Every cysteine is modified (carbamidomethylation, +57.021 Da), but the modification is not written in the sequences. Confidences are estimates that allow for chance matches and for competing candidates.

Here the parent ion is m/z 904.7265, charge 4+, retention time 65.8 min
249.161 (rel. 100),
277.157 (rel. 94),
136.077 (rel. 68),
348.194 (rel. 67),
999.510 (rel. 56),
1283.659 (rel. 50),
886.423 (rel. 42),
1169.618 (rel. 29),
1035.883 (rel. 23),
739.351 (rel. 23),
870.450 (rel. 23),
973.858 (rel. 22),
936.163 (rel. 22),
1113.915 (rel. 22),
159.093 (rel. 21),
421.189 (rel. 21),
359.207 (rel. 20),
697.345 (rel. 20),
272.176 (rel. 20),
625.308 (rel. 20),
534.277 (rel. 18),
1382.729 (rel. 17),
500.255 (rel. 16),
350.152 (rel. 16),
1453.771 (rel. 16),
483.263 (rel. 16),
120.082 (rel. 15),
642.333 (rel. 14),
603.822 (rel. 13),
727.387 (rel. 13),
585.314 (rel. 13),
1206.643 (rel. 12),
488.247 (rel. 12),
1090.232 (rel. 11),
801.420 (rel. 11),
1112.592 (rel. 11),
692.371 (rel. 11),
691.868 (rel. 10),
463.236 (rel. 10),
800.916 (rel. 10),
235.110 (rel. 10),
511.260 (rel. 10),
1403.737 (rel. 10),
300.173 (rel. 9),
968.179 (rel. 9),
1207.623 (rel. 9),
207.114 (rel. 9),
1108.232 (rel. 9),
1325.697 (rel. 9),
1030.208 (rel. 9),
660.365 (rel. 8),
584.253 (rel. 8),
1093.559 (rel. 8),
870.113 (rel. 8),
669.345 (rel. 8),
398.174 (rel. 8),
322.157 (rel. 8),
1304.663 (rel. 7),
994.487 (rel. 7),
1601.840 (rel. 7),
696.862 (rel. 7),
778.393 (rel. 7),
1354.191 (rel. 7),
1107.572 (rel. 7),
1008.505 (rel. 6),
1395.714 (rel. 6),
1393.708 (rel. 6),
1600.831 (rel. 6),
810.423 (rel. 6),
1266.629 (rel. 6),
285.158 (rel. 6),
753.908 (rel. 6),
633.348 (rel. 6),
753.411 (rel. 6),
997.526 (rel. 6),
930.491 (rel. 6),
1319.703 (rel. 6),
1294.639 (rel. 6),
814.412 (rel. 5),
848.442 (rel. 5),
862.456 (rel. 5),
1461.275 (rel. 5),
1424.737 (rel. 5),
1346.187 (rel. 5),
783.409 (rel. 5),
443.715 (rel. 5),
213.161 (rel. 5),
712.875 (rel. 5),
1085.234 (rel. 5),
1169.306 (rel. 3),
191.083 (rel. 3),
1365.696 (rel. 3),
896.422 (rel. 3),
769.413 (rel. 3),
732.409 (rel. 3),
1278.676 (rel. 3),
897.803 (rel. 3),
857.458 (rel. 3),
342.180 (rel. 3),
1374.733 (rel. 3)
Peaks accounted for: y_2 +PR at 272.176 | y_3 +S at 359.207 | y_4 +E at 488.247 | y_5 +H at 625.308 | y_6 +N at 739.351 | y_7 +F at 886.423 | y_7 2+ at 443.715 | y_8 +L at 999.510 | y_8 2+ at 500.255 | y_9 +I at 1112.592 | y_10 +G at 1169.618 | y_10 2+ at 585.314 | y_11 +N at 1283.659 | y_11 2+ at 642.333 | y_12 +V at 1382.729 | y_12 2+ at 691.868 | y_13 +A at 1453.771 | y_13 2+ at 727.387 | y_14 +F at 1600.831 | y_14 2+ at 800.916 | y_14 3+ at 534.277 | y_15 2+ +L at 857.458 | y_22 2+ at 1304.663 | y_22 3+ at 870.113 | y_23 2+ +V at 1354.191 | y_24 2+ +V at 1403.737 | y_24 3+ at 936.163 | y_25 3+ +I at 973.858 | y_26 3+ +W at 1035.883 | y_27 3+ +Y at 1090.232 | y_28 3+ +A at 1113.915 | b_2 +LY at 277.157 | b_3 +A at 348.194 | b_4 +Y at 511.260 | b_5 +W at 697.345 | b_6 +I at 810.423 | y_3-NH3 at 342.180 | y_11-NH3 at 1266.629 | y_12-NH3 at 1365.696 | b_12-NH3 2+ at 769.413 | a_2 at 249.161 | a_4 at 483.263 | a_5 at 669.345 | int. YA-CO at 207.114 | int. IV at 213.161 | int. YA at 235.110 | int. AVN at 285.158 | int. WI at 300.173 | int. YW-CO at 322.157 | int. YW at 350.152 | int. YAY at 398.174 | int. AYW at 421.189 | int. YWI at 463.236 | int. YAYW at 584.253 | Imm-F at 120.082 | Imm-Y at 136.077 | Imm-W at 159.093 | y_12 2+ M+1 at 692.371 | y_14 2+ M+1 at 801.420 | y_22 3+ M+1 at 870.450 | y_14 M+1 at 1601.840
Peptide: LYAYWIVVNFREAYNLFAVNGILFNHESPR (confidence 99%)
Elemental formula: C173H247N43O43; Precursor mass error: +8.5 ppm; Cleavages seen: 21 of 29; Protein: GDP-mannose 4,6 dehydratase (GMDS, O60547); Protein positions: 184-213; Species: Homo sapiens; Measured neutral mass: 3614.877 Da; Residues whose order the peaks leave open: L1-Y2, N9-N15, P29-R30

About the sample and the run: Origin (species): Homo sapiens. The digesting enzyme was trypsin. Tandem mass spectra were obtained by HCD.